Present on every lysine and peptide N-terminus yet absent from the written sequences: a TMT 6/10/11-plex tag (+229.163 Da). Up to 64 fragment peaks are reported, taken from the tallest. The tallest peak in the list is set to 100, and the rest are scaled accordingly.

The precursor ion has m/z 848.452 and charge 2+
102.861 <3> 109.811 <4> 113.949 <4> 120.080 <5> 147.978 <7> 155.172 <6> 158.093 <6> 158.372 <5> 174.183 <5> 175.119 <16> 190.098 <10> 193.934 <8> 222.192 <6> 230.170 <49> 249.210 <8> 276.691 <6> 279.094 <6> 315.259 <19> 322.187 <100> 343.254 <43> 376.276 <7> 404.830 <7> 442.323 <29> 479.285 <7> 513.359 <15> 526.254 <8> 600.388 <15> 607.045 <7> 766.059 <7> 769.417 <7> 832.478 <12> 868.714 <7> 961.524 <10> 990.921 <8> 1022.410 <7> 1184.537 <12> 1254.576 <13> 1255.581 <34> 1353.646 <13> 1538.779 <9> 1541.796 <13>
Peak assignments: y1 +R (175.119); y2 +F (322.187); y11 (1254.576); y12 +V (1353.646); b1 +L (343.254); b2 +V (442.323); b3 +A (513.359); b4 +S (600.388); b6 +MT (832.478); b7 +E (961.524); y1-NH3 (158.093); a1 (315.259); immonium F (120.080); cleaved tag (230.170)
Peptide call: LVASMTEQLGDFR
Confidence: firm, 99%
Mods: only the fixed ones
Formula: C71[13C]4H123N18[15N]O23S
Backbone bonds with an ion: 8 of 12
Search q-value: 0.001
Source protein: Laminin subunit beta-3 (LAMB3, A0A8C0SZC7)
Protein positions: 1028-1040
Species: Canis lupus
Order not fixed by the main ion series: M5-T6, Q8-D11

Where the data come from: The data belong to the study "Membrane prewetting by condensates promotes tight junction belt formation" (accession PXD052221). This one is from Canis lupus familiaris. Sample conditions: strain: MDCK-II. Enzyme: trypsin. Measured on Orbitrap Fusion Lumos.